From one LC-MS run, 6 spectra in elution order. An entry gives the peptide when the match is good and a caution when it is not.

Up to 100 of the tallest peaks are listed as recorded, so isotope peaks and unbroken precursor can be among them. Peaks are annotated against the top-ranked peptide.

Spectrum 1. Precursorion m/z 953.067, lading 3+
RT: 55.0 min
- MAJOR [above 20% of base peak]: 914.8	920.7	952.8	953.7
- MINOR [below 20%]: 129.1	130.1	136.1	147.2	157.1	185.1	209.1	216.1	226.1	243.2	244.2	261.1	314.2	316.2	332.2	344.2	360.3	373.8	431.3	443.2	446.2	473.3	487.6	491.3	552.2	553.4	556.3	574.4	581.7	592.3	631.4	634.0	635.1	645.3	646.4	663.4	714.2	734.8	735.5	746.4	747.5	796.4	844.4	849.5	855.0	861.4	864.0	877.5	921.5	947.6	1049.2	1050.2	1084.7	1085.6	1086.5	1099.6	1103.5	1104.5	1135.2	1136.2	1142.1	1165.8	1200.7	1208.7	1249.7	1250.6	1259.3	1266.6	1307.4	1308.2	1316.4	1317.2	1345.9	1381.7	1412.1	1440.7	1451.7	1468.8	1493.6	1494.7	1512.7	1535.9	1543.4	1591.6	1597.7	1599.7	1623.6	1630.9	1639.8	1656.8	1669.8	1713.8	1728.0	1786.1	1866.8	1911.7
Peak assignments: -
Sequence: unidentified

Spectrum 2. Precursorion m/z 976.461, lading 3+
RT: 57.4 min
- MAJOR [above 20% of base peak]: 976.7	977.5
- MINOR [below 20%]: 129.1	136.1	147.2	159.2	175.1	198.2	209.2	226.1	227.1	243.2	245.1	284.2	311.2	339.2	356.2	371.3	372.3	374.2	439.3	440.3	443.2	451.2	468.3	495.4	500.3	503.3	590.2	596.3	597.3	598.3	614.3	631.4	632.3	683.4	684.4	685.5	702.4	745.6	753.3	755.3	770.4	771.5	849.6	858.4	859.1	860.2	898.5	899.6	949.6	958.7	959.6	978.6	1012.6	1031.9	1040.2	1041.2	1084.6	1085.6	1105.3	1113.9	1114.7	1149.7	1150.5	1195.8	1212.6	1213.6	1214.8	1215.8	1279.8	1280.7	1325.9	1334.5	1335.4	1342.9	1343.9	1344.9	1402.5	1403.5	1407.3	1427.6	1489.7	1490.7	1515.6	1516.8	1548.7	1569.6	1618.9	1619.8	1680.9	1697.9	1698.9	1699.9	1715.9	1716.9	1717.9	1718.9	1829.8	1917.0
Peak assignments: 147.2 y1 +K, 284.2 y2 +H, 495.4 y4 +PN, 596.3 y5 +T, 683.4 y6 +S, 770.4 y7 +S, 898.5 y8 +K, 1084.6 y9 +W, 1213.6 y10 +E, 1489.7 y12 +FE, 745.6 y12++, 1618.9 y13 +E, 1715.9 y14 +P, 958.7 y16++ +SL, 1040.2 y17++ +Y, 1214.8 y20++ +MAF, 1407.3 y23++ +KQE, 243.2 b2 +NK, 371.3 b3 +Q, 500.3 b4 +E, 631.4 b5 +M, 702.4 b6 +A, 1012.6 b8 +FY, 1212.6 b10 +SL, 129.1 y1-H2O, 753.3 y7-NH3, 1698.9 y14-NH3, 949.6 y16-H2O++, 226.1 b2-NH3, 614.3 b5-NH3, 136.1 imm(Y), 159.2 imm(W), 771.5 y7 isotope, 899.6 y8 isotope, 1085.6 y9 isotope, 1619.8 y13 isotope, 1699.9 y14-NH3 isotope, 1716.9 y14 isotope
Sequence: NKQEMAFYSLPEFEEWKSSTPNHK
Confidence: 99%
Also possible: nothing close
Residues the ladder does not order: S9-L10, F13-E14, P21-N22

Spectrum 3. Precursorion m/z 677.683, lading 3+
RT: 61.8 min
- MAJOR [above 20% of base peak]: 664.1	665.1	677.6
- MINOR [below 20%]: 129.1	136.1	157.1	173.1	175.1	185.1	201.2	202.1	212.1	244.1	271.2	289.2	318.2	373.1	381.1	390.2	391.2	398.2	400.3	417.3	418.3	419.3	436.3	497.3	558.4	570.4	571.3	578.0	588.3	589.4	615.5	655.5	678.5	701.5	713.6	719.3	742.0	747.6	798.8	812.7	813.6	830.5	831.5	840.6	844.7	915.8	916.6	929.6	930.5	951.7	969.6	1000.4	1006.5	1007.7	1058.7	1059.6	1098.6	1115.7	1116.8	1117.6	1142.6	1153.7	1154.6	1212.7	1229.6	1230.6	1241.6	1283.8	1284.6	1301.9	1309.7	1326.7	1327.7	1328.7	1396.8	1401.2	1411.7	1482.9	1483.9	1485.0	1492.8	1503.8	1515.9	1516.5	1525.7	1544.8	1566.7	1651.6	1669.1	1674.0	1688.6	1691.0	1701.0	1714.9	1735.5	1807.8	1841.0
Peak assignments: 175.1 y1 +R, 570.4 y5, 701.5 y6 +M, 830.5 y7 +E, 929.6 y8 +V, 1058.7 y9 +E, 1115.7 y10 +G, 558.4 y10++, 1229.6 y11 +N, 615.5 y11++, 1326.7 y12 +P, 664.1 y12++, 713.6 y13++ +V, 742.0 y14++ +G, 798.8 y15++ +I, 915.8 y17++ +SF, 202.1 b2 +SN, 289.2 b3 +S, 436.3 b4 +F, 916.6 b9, 157.1 y1-H2O, 185.1 b2-NH3, 271.2 b3-H2O, 418.3 b4-H2O, 588.3 b6-H2O, 571.3 y5 isotope, 831.5 y7 isotope, 930.5 y8 isotope, 1059.6 y9 isotope, 1116.8 y10 isotope, 1327.7 y12 isotope
Sequence: SNSFIGVPNGEVEMPLKGR
Confidence: 99%
Also possible: nothing close
Residues the ladder does not order: S1-N2, P15-G18

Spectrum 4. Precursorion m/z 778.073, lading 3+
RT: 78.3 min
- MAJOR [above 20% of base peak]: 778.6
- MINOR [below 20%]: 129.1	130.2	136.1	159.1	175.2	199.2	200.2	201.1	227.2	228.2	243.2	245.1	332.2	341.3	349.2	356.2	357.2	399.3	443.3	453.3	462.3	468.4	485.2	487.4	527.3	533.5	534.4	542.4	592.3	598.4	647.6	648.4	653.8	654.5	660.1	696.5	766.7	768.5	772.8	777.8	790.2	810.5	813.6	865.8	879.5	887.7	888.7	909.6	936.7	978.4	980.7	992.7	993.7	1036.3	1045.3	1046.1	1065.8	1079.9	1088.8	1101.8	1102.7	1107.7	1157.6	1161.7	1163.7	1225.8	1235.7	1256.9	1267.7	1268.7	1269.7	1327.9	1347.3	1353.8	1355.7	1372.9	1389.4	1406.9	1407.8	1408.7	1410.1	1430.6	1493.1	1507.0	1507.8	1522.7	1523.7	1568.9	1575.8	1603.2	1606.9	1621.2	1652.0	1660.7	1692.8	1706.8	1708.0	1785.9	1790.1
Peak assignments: 175.2 y1 +R, 349.2 y3 +SS, 462.3 y4 +L, 696.5 y6 +SF, 810.5 y7 +N, 909.6 y8 +V, 1065.8 y9 +R, 533.5 y9++, 647.6 y11++ +LD, 790.2 y13++ +RE, 527.3 y13+++, 660.1 y16+++ +WPD, 227.2 b2 +LL, 356.2 b3 +E, 542.4 b4 +W, 1267.7 b10, 992.7 b16++, 1036.3 b17++ +S, 1079.9 b18++ +S, 245.1 y2-NH3, 332.2 y3-NH3, 592.3 y5-NH3, 1163.7 y10-NH3, 199.2 a2, 159.1 imm(W), 357.2 b3 isotope, 1268.7 b10 isotope
Sequence: LLEWPDRELDRVNSFLSSR
Confidence: 99%
Also possible: nothing close
Residues the ladder does not order: P5-D6, R7-E8, L9-D10, S14-F15

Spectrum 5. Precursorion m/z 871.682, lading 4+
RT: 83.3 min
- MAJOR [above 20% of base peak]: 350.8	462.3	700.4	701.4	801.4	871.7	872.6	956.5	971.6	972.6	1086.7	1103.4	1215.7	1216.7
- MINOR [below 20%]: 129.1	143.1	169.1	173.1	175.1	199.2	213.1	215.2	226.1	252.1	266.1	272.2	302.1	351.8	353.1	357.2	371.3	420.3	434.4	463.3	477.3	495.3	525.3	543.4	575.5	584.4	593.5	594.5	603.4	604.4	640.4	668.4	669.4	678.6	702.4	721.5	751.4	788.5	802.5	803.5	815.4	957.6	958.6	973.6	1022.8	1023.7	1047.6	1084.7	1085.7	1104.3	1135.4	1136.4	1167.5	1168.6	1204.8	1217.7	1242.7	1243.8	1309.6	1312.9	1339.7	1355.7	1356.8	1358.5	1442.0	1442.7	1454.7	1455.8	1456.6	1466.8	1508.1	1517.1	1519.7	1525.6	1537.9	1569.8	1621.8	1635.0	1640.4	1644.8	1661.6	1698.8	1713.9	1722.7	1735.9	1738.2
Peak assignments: 175.1 y1 +R, 603.4 y5, 302.1 y5++, 700.4 y6 +P, 350.8 y6++, 801.4 y7 +T, 971.6 y9 +GL, 1084.7 y10 +L, 593.5 y11++ +T, 1242.7 y12 +G, 1454.7 y14 +PD, 1086.7 y21++, 1135.4 y22++ +P, 129.1 b2 +GA, 357.2 b4 +MP, 525.3 b6 +PA, 721.5 b8 +PV, 1047.6 b12, 1215.7 b14 +PA, 1312.9 b15 +P, 1466.8 b17 +PG, 1735.9 b20 +PAT, 1339.7 y13-H2O, 701.4 y6 isotope, 802.5 y7 isotope, 972.6 y9 isotope, 1216.7 b14 isotope, 1243.8 y12 isotope, 1455.8 y14 isotope
Sequence: GAMPPAPVPAGTPAPPGPATM[+15.9949]M[+15.9949]PDGTLGLTPPTTER
Confidence: 90%
Also possible: nothing close
Residues the ladder does not order: G1-A2, M3-P4, P5-A6, P7-V8, P9-T12, P13-A14, P16-G17, P18-T20, P23-D24, G28-L29, P32-E35

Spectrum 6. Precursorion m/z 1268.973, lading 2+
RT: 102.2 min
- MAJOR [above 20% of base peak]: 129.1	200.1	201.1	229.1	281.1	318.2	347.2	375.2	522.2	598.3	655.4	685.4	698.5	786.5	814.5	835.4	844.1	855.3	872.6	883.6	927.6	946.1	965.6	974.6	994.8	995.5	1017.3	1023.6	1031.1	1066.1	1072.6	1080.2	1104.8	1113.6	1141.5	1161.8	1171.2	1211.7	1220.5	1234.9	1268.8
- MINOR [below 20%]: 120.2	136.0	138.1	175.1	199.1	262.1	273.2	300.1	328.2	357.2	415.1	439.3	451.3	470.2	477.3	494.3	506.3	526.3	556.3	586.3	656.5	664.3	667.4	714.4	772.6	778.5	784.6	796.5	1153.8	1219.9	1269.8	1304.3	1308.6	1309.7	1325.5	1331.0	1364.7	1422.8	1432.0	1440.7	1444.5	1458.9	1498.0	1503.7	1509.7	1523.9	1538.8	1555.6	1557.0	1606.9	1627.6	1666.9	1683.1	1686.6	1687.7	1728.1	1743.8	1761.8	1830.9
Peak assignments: -
Sequence: not identified

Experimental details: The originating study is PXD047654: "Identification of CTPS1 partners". The sample was obtained from Homo sapiens. Sample details: strain: HEK293T; material: cells; extract: GFP-Trap immunoprecipitate, on-bead tryptic digest. Proteins were proteolysed with trypsin. The measurements used Orbitrap Fusion as the mass spectrometer and HCD for fragmentation. Fragment tolerance: 0.5 m/z.